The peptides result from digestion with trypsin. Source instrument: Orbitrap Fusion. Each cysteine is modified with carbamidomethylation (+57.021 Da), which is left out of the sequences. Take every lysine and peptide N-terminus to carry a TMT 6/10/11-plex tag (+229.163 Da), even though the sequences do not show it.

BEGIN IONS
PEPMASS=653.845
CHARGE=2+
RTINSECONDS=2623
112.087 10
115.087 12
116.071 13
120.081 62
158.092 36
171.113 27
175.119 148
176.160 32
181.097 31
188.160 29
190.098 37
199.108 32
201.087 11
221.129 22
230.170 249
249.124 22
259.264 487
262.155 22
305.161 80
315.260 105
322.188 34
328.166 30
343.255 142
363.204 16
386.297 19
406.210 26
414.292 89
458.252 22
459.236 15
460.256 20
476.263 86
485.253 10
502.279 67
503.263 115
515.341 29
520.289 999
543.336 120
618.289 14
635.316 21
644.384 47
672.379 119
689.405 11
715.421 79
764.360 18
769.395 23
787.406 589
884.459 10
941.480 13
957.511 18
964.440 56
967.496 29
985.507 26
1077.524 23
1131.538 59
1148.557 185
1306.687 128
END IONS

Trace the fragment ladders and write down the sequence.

The precursor, m/z 653.845 with charge state 2+, has neutral mass 1305.675 Da.

In the y series, reading runs from the C-terminus and begins at water plus a proton (19.018):
y1 175.119: +156.101 = R
y2 322.188: +147.069 = F
y4 520.289: +198.101 = a gap that fits P + T (order open)
y5 635.316: +115.027 = D
y6 764.360: +129.044 = E
y8 964.440: +200.080 = a gap that fits A + E (order open)
Beyond the last y ion, up to the whole peptide (MH+): 342.24 = L/I with the terminal +229.16

Here is the b series, read from the N-terminus and starting from a proton (1.007):
b1 343.255: +342.248 = L/I with the terminal +229.16
b2 414.292: +71.037 = A
b3 543.336: +129.044 = E
b4 672.379: +129.043 = E
b5 787.406: +115.027 = D
b6 884.459: +97.053 = P
b7 985.507: +101.048 = T
From the last b ion up to MH+ less water: 303.17 = a gap that fits F + R (order open)

The matching sequence is LAEEDPTFR, which has a calculated mass of 1305.677 Da. Caveat: nothing in these steps tells L from I.

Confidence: 99%
Explained peaks: imm R-NH3 (112.087), imm F (120.081), y(1)-NH3+ (158.092), int PT-CO (171.113), y(1)+ (175.119), int PT-H2O (181.097), int PT (199.108), int AE (201.087), int TF-CO (221.129), cleaved tag (230.170), int TF (249.124), y(2)-NH3+ (305.161), a(1)+ (315.260), y(2)+ (322.188), b(1)+ (343.255), a(2)+ (386.297), y(3)-NH3+ (406.210), b(2)+ (414.292), y(4)-H2O+ (502.279), y(4)-NH3+ (503.263), a(3)+ (515.341), y(4)+ (520.289), b(3)+ (543.336), y(5)-NH3+ (618.289), y(5)+ (635.316), a(4)+ (644.384), b(4)+ (672.379), y(6)+ (764.360), b(5)-H2O+ (769.395), b(5)+ (787.406), b(6)+ (884.459), a(7)+ (957.511), y(8)+ (964.440), b(7)-H2O+ (967.496), b(7)+ (985.507), parent+ (1306.687)